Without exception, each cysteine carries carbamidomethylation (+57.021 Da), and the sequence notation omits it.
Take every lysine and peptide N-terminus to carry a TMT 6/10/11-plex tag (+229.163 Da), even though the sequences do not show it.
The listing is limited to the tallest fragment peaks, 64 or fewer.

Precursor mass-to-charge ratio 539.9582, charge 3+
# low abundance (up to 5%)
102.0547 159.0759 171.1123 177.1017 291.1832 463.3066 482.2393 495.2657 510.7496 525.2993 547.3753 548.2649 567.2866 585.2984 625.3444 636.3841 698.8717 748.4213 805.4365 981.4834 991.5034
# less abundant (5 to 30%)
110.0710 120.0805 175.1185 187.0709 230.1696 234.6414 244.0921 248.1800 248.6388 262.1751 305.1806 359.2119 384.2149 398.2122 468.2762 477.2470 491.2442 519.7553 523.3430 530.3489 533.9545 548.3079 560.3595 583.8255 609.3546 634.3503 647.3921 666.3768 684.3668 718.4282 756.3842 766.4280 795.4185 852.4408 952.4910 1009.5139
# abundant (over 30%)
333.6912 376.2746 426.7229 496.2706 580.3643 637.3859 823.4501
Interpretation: EHLGEGEGGFK 99%
Monoisotopic mass: 1616.8564 Da | Precursor mass error: -2.3 ppm | Matched intensity: 79% | Bonds covered: 10 of 10 | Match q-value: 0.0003 | Protein match: C2H2-type domain-containing protein (CTHT_0054450, G0SBQ9) | Residues: 308-318 | Protein's organism: Chaetomium thermophilum | Neutral mass: 1616.853 Da | Stretches of unproven order: none
Fragment annotation:
102.0547 immonium E
110.0710 immonium H
120.0805 immonium F
159.0759 GE-CO internal
171.1123 LG internal
187.0709 GE internal
230.1696 intact tag
244.0921 GEG internal
248.6388 b2++
262.1751 y2++
305.1806 b3++
333.6912 b4++
359.2119 b1
376.2746 y1
398.2122 b5++
426.7229 b6++
468.2762 a2
482.2393 b7-H2O++
491.2442 b7++
496.2706 b2
510.7496 b8-H2O++
519.7553 b8++
523.3430 y2
533.9545 prec-H2O+++
548.2649 b9++
580.3643 y3
609.3546 b3
637.3859 y4
666.3768 b4
748.4213 y5-H2O
766.4280 y5
795.4185 b5
805.4365 y6-H2O
823.4501 y6
852.4408 b6
952.4910 y7
981.4834 b7
991.5034 y8-H2O
1009.5139 y8

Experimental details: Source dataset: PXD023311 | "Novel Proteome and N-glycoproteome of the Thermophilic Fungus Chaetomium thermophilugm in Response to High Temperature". The origin of the sample is Thermochaetoides thermophila. The sample: strain: CGMCC 3.17990; material: mycelium; medium: CCM medium; time: 3 days growth; temperature: 30, 50 and 55 °C mixed in one TMT set; fraction: 6. Protease: trypsin. These are HCD spectra acquired on Q Exactive Plus.